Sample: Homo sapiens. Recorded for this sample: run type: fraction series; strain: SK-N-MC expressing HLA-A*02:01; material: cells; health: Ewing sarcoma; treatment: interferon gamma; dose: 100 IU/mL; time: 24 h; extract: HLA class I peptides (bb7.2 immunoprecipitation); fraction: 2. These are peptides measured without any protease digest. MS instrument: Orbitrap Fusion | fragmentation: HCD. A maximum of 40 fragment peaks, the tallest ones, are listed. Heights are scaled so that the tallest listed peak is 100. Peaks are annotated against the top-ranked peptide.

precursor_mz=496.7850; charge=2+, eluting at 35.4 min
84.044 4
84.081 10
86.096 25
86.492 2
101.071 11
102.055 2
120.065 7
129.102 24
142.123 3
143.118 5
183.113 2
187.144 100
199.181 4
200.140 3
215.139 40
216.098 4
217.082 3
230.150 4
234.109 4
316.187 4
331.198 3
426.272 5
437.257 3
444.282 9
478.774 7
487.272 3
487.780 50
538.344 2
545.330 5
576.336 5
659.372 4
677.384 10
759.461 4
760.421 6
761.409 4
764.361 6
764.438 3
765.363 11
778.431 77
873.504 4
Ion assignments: 84.081 = Imm-K-NH3; 86.096 = Imm-L/I; 102.055 = y1-H2O; 120.065 = y1; 187.144 = a2; 215.139 = b2; 216.098 = y2-H2O; 217.082 = y2-NH3; 230.150 = TK internal; 234.109 = y2; 316.187 = b3; 331.198 = TTK internal; 437.257 = b8++; 444.282 = LTTK internal; 487.780 = precursor-H2O++; 545.330 = b5; 576.336 = y5; 659.372 = y6-H2O; 677.384 = y6; 759.461 = b7; 760.421 = y7-H2O; 761.409 = y7-NH3; 778.431 = y7; 873.504 = b8
Call: TLTTKLTNT (prob. 0.99)
Molecular formula: C42H77N11O16 | Calculated monoisotopic mass: 991.5550 Da | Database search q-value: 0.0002 | Species: Homo sapiens | Measured neutral mass: 991.555 Da | Residues the ladder does not order: T1-L2, L6-T7